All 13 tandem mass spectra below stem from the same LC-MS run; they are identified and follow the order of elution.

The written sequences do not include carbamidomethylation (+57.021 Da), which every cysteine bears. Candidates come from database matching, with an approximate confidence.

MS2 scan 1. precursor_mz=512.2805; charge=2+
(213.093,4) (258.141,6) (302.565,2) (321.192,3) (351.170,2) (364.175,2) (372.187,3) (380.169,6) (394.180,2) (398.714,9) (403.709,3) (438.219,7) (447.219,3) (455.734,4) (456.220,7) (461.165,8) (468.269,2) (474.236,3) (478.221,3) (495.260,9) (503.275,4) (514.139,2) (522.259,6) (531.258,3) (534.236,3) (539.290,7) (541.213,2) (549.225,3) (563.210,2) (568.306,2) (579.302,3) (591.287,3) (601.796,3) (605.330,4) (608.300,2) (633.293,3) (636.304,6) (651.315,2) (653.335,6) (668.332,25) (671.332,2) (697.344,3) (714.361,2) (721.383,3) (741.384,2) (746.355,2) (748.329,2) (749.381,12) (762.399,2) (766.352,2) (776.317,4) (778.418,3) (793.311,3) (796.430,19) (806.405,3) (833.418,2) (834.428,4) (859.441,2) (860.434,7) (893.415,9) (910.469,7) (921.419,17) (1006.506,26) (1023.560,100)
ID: LNKETYQK [confident, 98%]
Explained intensity: 53% | Neutral mass: 1022.546 Da
What each peak is:
| m/z | ion |
|---|---|
| 258.141 | y2-NH3+ |
| 398.714 | y6++ |
| 447.219 | y7-NH3++ |
| 455.734 | y7++ |
| 503.275 | prec-H2O++ |
| 522.259 | y4-NH3+ |
| 539.290 | y4+ |
| 568.306 | b5-H2O+ |
| 651.315 | y5-NH3+ |
| 668.332 | y5+ |
| 749.381 | b6+ |
| 778.418 | y6-H2O+ |
| 796.430 | y6+ |
| 859.441 | b7-H2O+ |
| 860.434 | b7-NH3+ |
| 910.469 | y7+ |
| 1023.560 | prec+ |

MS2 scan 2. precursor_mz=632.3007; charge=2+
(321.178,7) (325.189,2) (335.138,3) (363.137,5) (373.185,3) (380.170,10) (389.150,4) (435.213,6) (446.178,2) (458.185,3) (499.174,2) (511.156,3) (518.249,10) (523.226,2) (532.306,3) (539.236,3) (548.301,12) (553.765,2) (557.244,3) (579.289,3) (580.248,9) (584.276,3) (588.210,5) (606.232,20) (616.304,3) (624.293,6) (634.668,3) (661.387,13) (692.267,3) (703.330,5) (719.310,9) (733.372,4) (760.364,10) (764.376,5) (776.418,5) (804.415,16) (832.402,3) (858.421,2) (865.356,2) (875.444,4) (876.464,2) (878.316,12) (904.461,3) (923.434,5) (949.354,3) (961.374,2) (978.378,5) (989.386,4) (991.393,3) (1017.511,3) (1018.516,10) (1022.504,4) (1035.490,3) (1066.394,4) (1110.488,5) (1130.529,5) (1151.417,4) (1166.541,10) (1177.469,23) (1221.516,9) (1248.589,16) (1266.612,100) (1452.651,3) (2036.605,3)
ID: DLCAANSNAVTK [probable, 90%]
Explained intensity: 10% | From protein: histidine kinase (SAMN05444388_11182, A0A1M5TDG4) | Organism: Flavobacterium johnsoniae | Neutral mass: 1262.587 Da
What each peak is:
| m/z | ion |
|---|---|
| 389.150 | b3+ |
| 518.249 | y10++ |
| 532.306 | y5+ |
| 733.372 | y7+ |
| 804.415 | y8+ |
| 858.421 | y9-NH3+ |
| 875.444 | y9+ |
| 1035.490 | y10+ |

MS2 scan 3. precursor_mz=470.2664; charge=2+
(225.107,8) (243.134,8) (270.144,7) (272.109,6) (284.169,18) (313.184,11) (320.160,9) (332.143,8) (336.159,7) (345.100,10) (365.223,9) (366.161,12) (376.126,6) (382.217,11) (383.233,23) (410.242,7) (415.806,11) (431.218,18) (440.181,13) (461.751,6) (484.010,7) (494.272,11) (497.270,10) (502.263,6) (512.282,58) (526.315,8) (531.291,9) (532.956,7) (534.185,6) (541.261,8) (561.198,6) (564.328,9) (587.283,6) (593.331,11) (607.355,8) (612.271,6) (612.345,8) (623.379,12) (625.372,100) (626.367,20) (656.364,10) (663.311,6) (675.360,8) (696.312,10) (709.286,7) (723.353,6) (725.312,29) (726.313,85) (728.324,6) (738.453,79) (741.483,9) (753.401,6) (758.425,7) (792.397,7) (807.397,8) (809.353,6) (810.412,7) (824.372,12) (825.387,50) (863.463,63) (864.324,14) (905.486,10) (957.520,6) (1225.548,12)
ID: SNLLEVHK [confident, 99%]
Explained intensity: 34% | Neutral mass: 938.518 Da
What each peak is:
| m/z | ion |
|---|---|
| 284.169 | y2+ |
| 313.184 | y5++ |
| 383.233 | y3+ |
| 410.242 | b4-H2O+ |
| 461.751 | prec-NH3++ |
| 494.272 | y4-H2O+ |
| 512.282 | y4+ |
| 607.355 | y5-H2O+ |
| 625.372 | y5+ |
| 656.364 | b6+ |
| 738.453 | y6+ |

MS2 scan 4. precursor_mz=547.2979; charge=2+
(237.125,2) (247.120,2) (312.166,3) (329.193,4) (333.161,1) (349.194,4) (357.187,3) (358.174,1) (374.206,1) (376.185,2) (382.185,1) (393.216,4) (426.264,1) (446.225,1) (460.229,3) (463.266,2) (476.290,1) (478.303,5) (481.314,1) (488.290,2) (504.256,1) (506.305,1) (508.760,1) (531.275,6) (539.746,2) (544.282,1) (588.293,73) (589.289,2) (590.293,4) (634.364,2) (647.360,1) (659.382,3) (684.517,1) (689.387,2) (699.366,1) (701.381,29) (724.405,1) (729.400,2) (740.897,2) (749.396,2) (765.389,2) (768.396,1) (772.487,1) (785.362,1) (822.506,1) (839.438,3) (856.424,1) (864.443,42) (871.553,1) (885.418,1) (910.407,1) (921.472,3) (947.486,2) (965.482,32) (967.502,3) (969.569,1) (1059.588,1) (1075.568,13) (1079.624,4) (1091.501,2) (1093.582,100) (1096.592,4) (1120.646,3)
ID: KTYIGAMPGR [confident, 99%]
Explained intensity: 76% | From protein: Lon protease (lon, A5FG89) | Organism: Flavobacterium johnsoniae | Neutral mass: 1092.581 Da
What each peak is:
| m/z | ion |
|---|---|
| 312.166 | y3-NH3+ |
| 329.193 | y3+ |
| 376.185 | b3-NH3+ |
| 393.216 | b3+ |
| 460.229 | y4+ |
| 478.303 | a4+ |
| 488.290 | b4-H2O+ |
| 506.305 | b4+ |
| 531.275 | y5+ |
| 588.293 | y6+ |
| 634.364 | b6+ |
| 701.381 | y7+ |
| 765.389 | b7+ |
| 864.443 | y8+ |
| 947.486 | y9-H2O+ |
| 965.482 | y9+ |
| 1093.582 | prec+ |

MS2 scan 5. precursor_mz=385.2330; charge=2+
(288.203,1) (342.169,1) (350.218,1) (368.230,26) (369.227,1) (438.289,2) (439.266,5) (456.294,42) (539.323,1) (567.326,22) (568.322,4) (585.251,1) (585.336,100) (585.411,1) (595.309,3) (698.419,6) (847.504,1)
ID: AIEAPLR [confident, 99%]
Explained intensity: 92% | From protein: Chaperonin GroEL (groEL, A5FIV1) | Organism: Flavobacterium johnsoniae | Neutral mass: 768.451 Da
What each peak is:
| m/z | ion |
|---|---|
| 288.203 | y2+ |
| 368.230 | y3-NH3+ |
| 439.266 | y4-NH3+ |
| 456.294 | y4+ |
| 567.326 | y5-H2O+ |
| 585.336 | y5+ |
| 698.419 | y6+ |

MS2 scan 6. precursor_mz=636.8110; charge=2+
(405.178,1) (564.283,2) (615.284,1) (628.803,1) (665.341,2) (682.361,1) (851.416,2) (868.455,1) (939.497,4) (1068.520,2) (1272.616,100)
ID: GFEAWTSYRR [probable, 90%]
Explained intensity: 98% | From protein: Starch-binding associating with outer membrane (SAMN05444388_103394, A0A1M5LA70) | Organism: Flavobacterium johnsoniae | Neutral mass: 1271.607 Da
What each peak is:
| m/z | ion |
|---|---|
| 405.178 | b4+ |
| 564.283 | y4-NH3+ |
| 665.341 | y5-NH3+ |
| 682.361 | y5+ |
| 851.416 | y6-NH3+ |
| 868.455 | y6+ |
| 939.497 | y7+ |
| 1068.520 | y8+ |
| 1272.616 | prec+ |

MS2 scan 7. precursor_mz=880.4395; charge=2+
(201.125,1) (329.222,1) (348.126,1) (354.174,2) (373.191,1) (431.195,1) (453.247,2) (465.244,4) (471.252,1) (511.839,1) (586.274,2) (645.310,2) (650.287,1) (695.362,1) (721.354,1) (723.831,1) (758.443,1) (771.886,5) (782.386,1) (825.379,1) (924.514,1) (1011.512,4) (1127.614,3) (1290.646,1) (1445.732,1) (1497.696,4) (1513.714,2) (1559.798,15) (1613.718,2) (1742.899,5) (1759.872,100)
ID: TVNGVDYSKTMVGNFK [probable, 90%]
Explained intensity: 71% | Neutral mass: 1758.864 Da
What each peak is:
| m/z | ion |
|---|---|
| 201.125 | b2+ |
| 354.174 | b4-H2O+ |
| 453.247 | b5-H2O+ |
| 465.244 | y4+ |
| 471.252 | b5+ |
| 586.274 | b6+ |
| 645.310 | y11++ |
| 695.362 | y6+ |
| 924.514 | y8+ |
| 1011.512 | y9+ |
| 1445.732 | y13+ |
| 1759.872 | prec+ |

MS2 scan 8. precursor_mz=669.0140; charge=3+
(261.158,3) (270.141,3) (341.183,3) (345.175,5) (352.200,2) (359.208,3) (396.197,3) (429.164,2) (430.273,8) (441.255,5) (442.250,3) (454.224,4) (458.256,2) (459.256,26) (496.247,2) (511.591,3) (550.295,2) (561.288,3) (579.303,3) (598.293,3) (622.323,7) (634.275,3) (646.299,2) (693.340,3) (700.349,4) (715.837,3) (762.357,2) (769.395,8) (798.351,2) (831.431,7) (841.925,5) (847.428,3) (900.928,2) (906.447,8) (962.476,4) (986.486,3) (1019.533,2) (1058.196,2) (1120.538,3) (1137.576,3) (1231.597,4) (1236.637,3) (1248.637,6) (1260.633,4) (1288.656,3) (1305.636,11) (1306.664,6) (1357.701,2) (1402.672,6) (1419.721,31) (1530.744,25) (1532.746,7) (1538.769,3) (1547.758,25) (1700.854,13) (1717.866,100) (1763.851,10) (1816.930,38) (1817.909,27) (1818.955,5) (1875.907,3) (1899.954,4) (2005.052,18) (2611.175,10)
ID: STVGLQNGQTIHFYPTNK [confident, 99%]
Explained intensity: 65% | Neutral mass: 2004.020 Da
What each peak is:
| m/z | ion |
|---|---|
| 261.158 | y2+ |
| 270.141 | b3-H2O+ |
| 345.175 | b4+ |
| 352.200 | internal TIH |
| 458.256 | b5+ |
| 459.256 | y4+ |
| 622.323 | y5+ |
| 700.349 | b7+ |
| 769.395 | y6+ |
| 906.447 | y7+ |
| 986.486 | b10+ |
| 1019.533 | y8+ |
| 1231.597 | y10-NH3+ |
| 1236.637 | b12+ |
| 1248.637 | y10+ |
| 1288.656 | y11-NH3+ |
| 1305.636 | y11+ |
| 1402.672 | y12-NH3+ |
| 1419.721 | y12+ |
| 1530.744 | y13-NH3+ |
| 1547.758 | y13+ |
| 1700.854 | y15-NH3+ |
| 1717.866 | y15+ |
| 1816.930 | y16+ |
| 1899.954 | y17-H2O+ |

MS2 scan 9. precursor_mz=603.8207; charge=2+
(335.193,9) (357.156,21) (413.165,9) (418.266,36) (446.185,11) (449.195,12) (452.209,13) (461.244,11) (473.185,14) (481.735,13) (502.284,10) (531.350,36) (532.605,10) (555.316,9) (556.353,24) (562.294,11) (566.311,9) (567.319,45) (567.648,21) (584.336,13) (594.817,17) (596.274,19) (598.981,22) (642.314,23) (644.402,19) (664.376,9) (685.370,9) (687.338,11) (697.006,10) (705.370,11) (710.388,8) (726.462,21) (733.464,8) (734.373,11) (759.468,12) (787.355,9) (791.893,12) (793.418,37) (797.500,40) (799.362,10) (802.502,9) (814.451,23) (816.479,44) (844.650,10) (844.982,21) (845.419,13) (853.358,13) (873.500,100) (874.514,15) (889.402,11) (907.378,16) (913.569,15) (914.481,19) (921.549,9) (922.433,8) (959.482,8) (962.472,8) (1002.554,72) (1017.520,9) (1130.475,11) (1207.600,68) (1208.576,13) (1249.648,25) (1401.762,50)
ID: GFEGGDIIGITK [confident, 99%]
Explained intensity: 27% | Neutral mass: 1205.627 Da
What each peak is:
| m/z | ion |
|---|---|
| 418.266 | y4+ |
| 531.350 | y5+ |
| 566.311 | y11-H2O++ |
| 594.817 | prec-H2O++ |
| 759.468 | y7+ |
| 816.479 | y8+ |
| 873.500 | y9+ |
| 959.482 | b10+ |
| 1002.554 | y10+ |

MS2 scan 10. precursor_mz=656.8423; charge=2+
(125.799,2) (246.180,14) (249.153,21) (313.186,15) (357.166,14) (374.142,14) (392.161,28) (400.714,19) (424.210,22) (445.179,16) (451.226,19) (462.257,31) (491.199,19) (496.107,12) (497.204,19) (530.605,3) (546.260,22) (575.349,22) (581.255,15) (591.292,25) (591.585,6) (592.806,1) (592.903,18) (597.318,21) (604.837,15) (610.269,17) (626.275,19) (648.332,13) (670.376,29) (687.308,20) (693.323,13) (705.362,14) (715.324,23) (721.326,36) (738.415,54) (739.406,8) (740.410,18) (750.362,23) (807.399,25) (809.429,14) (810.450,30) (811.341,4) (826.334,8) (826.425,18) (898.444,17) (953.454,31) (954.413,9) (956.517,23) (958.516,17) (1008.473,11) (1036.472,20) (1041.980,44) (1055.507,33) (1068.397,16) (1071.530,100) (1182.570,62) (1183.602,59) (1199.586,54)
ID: IQDFAYLTDVK [confident, 99%]
Explained intensity: 36% | From protein: Phosphoribosyl 1,2-cyclic phosphate phosphodiesterase (SAMN05444388_105188, A0A1M5P040) | Organism: Flavobacterium johnsoniae | Neutral mass: 1311.670 Da
What each peak is:
| m/z | ion |
|---|---|
| 246.180 | y2+ |
| 462.257 | y4+ |
| 497.204 | internal DFAY |
| 575.349 | y5+ |
| 591.292 | y10-H2O++ |
| 648.332 | prec-NH3++ |
| 721.326 | b6-NH3+ |
| 738.415 | y6+ |
| 809.429 | y7+ |
| 956.517 | y8+ |
| 1071.530 | y9+ |
| 1182.570 | y10-NH3+ |
| 1199.586 | y10+ |

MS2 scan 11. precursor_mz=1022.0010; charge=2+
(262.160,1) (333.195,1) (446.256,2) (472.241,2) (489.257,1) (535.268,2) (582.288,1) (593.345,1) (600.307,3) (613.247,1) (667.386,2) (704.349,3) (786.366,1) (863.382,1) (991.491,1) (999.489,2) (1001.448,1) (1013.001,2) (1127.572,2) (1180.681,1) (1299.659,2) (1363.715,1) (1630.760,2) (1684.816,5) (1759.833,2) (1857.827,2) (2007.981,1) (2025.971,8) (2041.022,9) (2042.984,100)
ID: LATGEQGSATQYQDFIWK [probable, 90%]
Explained intensity: 72% | Neutral mass: 2041.987 Da
What each peak is:
| m/z | ion |
|---|---|
| 333.195 | y2+ |
| 472.241 | b5+ |
| 582.288 | b6-H2O+ |
| 593.345 | y4+ |
| 600.307 | b6+ |
| 786.366 | y13++ |
| 999.489 | y7+ |
| 1013.001 | prec-H2O++ |
| 1127.572 | y8+ |
| 1299.659 | y10+ |
| 2042.984 | prec+ |

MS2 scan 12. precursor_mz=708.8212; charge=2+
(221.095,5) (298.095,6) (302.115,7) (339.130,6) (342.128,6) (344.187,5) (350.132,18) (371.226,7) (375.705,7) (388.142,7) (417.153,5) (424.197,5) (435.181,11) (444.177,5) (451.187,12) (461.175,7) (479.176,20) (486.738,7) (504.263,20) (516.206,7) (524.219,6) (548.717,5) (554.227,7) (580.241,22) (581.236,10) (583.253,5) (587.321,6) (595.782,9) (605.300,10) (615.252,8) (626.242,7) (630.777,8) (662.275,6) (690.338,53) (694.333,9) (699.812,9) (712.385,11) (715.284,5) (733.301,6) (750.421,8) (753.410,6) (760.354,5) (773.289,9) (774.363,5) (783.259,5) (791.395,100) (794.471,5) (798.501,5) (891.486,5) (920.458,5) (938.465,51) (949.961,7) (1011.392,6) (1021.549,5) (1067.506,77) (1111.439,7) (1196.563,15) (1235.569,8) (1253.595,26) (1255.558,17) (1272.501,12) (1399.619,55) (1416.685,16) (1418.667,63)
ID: YGEEFTWDELK [confident, 99%]
Explained intensity: 46% | From protein: Helix-turn-helix domain-containing protein (SAMN05444388_108178, A0A1M5RKF6) | Organism: Flavobacterium johnsoniae | Neutral mass: 1415.628 Da
What each peak is:
| m/z | ion |
|---|---|
| 221.095 | b2+ |
| 302.115 | internal WD |
| 350.132 | b3+ |
| 371.226 | y3-H2O+ |
| 461.175 | b4-H2O+ |
| 479.176 | b4+ |
| 504.263 | y4+ |
| 626.242 | b5+ |
| 690.338 | y5+ |
| 699.812 | prec-H2O++ |
| 774.363 | y6-NH3+ |
| 791.395 | y6+ |
| 920.458 | y7-H2O+ |
| 938.465 | y7+ |
| 1067.506 | y8+ |
| 1196.563 | y9+ |
| 1235.569 | y10-H2O+ |

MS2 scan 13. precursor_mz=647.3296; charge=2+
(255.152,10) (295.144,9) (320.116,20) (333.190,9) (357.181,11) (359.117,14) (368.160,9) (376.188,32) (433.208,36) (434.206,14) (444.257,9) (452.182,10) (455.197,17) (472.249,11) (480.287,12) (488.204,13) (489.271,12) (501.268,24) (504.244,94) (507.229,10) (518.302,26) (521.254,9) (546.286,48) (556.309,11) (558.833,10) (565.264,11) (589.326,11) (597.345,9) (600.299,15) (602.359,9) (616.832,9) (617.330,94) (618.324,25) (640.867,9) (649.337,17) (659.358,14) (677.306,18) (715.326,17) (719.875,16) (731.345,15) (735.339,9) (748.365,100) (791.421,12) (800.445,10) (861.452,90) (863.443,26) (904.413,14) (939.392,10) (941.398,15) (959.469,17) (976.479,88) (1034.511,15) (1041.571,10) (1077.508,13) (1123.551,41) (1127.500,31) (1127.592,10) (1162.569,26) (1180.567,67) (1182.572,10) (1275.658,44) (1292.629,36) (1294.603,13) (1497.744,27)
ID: IGFDLMLNENK [confident, 99%]
Explained intensity: 53% | Neutral mass: 1292.645 Da
What each peak is:
| m/z | ion |
|---|---|
| 376.188 | internal FDL |
| 433.208 | b4+ |
| 504.244 | y4+ |
| 507.229 | internal FDLM |
| 518.302 | a5+ |
| 546.286 | b5+ |
| 600.299 | y5-NH3+ |
| 617.330 | y5+ |
| 731.345 | y6-NH3+ |
| 748.365 | y6+ |
| 861.452 | y7+ |
| 959.469 | y8-NH3+ |
| 976.479 | y8+ |
| 1123.551 | y9+ |
| 1162.569 | y10-H2O+ |
| 1180.567 | y10+ |

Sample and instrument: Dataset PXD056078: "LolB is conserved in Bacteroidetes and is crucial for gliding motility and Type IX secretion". The material is from Flavobacterium johnsoniae. Digestion of the proteins employed trypsin. Analysis was carried out on timsTOF Pro.